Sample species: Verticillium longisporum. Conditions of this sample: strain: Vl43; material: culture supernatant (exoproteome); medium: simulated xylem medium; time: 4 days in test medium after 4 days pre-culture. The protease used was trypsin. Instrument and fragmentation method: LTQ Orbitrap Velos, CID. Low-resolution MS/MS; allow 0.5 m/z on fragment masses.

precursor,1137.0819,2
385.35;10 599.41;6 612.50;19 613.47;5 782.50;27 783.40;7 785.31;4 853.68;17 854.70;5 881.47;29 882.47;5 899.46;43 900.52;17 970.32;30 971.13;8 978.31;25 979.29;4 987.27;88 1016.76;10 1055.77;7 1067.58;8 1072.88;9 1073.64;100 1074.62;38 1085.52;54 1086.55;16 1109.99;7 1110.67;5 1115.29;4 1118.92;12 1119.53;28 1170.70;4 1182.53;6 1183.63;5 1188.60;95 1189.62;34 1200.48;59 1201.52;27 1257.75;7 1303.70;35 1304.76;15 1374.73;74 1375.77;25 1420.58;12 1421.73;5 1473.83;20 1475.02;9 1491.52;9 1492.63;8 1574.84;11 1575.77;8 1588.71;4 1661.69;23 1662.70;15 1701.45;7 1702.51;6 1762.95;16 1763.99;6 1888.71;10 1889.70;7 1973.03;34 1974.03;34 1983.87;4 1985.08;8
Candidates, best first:
- YHPLTSTVADN[Deamidated]GYAGLNIIPR (confident, 99%)
Modifications: deamidation on N11; Formula: C102H157N27O32; Monoisotopic mass: 2272.1488 Da; Precursor mass error: +0.2 ppm; Bond coverage: 14 of 20
Assignments:
385.35;10[y3+] 599.41;6[none] 612.50;19[y5+] 613.47;5[y5+ 13C] 782.50;27[y7+] 783.40;7[none] 785.31;4[none] 853.68;17[y8+] 854.70;5[y8+ 13C] 881.47;29[b8-H2O+] 882.47;5[b8-H2O+ 13C] 899.46;43[b8+] 900.52;17[b8+ 13C] 970.32;30[b9+] 971.13;8[b9+ 13C] 978.31;25[none] 979.29;4[none] 987.27;88[y19++] 1016.76;10[y9+] 1055.77;7[y20++] 1067.58;8[b10-H2O+] 1072.88;9[none] 1073.64;100[y10+] 1074.62;38[y10+ 13C] 1085.52;54[b10+] 1086.55;16[b10+ 13C] 1109.99;7[none] 1110.67;5[none] 1115.29;4[none] 1118.92;12[none] 1119.53;28[none] 1170.70;4[y11-H2O+] 1182.53;6[b11-H2O+] 1183.63;5[none] 1188.60;95[y11+] 1189.62;34[y11+ 13C] 1200.48;59[b11+] 1201.52;27[b11+ 13C] 1257.75;7[b12+] 1303.70;35[y12+] 1304.76;15[y12+ 13C] 1374.73;74[y13+] 1375.77;25[y13+ 13C] 1420.58;12[b13+] 1421.73;5[b13+ 13C] 1473.83;20[y14+] 1475.02;9[y14+ 13C] 1491.52;9[none] 1492.63;8[none] 1574.84;11[y15+] 1575.77;8[y15+ 13C] 1588.71;4[none] 1661.69;23[b16+] 1662.70;15[b16+ 13C] 1701.45;7[none] 1702.51;6[none] 1762.95;16[y17+] 1763.99;6[y17+ 13C] 1888.71;10[none] 1889.70;7[none] 1973.03;34[y19+] 1974.03;34[y19+ 13C] 1983.87;4[b19-H2O+] 1985.08;8[b19-NH3+]